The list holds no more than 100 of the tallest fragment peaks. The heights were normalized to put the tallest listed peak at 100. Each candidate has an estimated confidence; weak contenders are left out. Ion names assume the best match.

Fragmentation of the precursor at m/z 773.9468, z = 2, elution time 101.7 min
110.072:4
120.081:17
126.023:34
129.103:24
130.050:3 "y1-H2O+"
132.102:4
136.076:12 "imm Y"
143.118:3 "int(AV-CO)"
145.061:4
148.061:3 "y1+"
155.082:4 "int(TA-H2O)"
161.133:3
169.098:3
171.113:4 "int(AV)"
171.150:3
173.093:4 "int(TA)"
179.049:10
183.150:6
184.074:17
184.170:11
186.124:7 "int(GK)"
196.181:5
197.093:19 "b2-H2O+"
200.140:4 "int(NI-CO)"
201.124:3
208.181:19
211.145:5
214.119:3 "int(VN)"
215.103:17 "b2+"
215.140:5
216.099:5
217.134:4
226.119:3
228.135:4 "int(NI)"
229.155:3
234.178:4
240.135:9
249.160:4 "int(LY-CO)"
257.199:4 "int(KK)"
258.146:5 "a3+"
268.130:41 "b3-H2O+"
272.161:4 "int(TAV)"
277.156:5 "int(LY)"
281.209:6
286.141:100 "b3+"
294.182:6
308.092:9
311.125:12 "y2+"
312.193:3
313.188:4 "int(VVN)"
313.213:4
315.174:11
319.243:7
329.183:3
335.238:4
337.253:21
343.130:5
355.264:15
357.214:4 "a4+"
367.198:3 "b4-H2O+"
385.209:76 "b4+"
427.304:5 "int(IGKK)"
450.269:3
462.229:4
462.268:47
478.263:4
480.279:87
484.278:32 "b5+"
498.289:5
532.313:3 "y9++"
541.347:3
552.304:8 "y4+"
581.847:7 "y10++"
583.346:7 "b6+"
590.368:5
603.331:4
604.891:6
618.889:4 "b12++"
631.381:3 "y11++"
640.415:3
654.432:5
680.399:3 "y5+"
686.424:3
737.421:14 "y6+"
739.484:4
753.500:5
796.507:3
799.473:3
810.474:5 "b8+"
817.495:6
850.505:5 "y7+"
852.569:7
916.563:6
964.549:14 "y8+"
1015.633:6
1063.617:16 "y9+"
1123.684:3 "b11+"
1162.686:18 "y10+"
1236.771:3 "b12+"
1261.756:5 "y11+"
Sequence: (ac)-ATAVVVNIGKKLYE, probability 0.99
PTMs: acetylation on the N-terminus
Formula: C71H119N17O21
Backbone bonds with an ion: 12 of 13
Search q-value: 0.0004
Source protein: Bifunctional phosphoribosylaminoimidazole carboxylase/phosphoribosylaminoimidazole succinocarboxamide synthetase (Paics, Q9DCL9)
Location: 2-15
Observed mass: 1545.879 Da
Residues the ladder does not order: A1-T2

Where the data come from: Species of origin: Mus musculus. The peptides were not produced by a protease digestion step. Dissociation method: HCD.